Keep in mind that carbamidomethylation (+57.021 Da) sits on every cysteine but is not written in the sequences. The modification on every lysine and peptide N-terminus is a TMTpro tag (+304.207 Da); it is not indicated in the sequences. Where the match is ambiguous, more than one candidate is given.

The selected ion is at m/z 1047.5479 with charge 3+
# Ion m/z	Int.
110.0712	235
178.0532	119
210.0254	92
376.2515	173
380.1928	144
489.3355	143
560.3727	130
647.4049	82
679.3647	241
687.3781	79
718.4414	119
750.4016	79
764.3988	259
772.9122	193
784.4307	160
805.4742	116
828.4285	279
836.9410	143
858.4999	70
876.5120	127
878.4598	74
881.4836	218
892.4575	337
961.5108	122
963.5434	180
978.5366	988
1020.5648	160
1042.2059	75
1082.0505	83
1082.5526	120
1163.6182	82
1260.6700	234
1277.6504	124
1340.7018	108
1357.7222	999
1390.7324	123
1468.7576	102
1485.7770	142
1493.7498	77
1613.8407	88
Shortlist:
  AIASASASGPCIHQQPPGQPPPPQLSSR | 0.99
PTMs: only the fixed ones | Molecular formula: C129[13C]7H219N39[15N]2O42S | Calculated mass: 3139.6158 Da | Precursor error: +1.9 ppm | Backbone bonds with an ion: 20 of 27 | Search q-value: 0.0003 | Species: Mus musculus | Neutral mass: 3139.622 Da
What each peak is: 110.0712: imm. H | 376.2515: b1 | 380.1928: QPPG internal | 489.3355: b2 | 560.3727: b3 | 647.4049: b4 | 679.3647: y13^2+ | 687.3781: y6 | 718.4414: b5 | 764.3988: b13^2+ | 784.4307: y7 | 805.4742: b6 | 828.4285: b14^2+ | 858.4999: b7-18 | 876.5120: b7 | 881.4836: y8 | 892.4575: b15^2+ | 961.5108: y9-17 | 963.5434: b8 | 978.5366: y9 | 1020.5648: b9 | 1082.0505: b19^2+ | 1082.5526: b19^2+ 13C | 1163.6182: y11 | 1260.6700: y12 | 1277.6504: b11 | 1340.7018: y13-17 | 1357.7222: y13 | 1390.7324: b12 | 1468.7576: y14-17 | 1485.7770: y14 | 1613.8407: y15

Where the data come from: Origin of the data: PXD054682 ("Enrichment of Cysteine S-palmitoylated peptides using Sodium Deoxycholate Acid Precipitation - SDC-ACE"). Organisms in this study: Acyrthosiphon pisum and Mus musculus. Recorded for this sample: material: tissue membrane protein fraction (pooled TMT mix of six tissues); tmt channels: kidney, heart, brain, liver, brown adipose tissue, white adipose tissue (2 replicates each), tissue mixture; extract: SDC-ACE enriched de-palmitoylated peptides; method: TMTpro labelling, high pH RP fractionation, Orbitrap Exploris 480, HCD; fraction: high pH fraction 05. Proteins were subjected to digestion with trypsin. How were the ions fragmented? By HCD.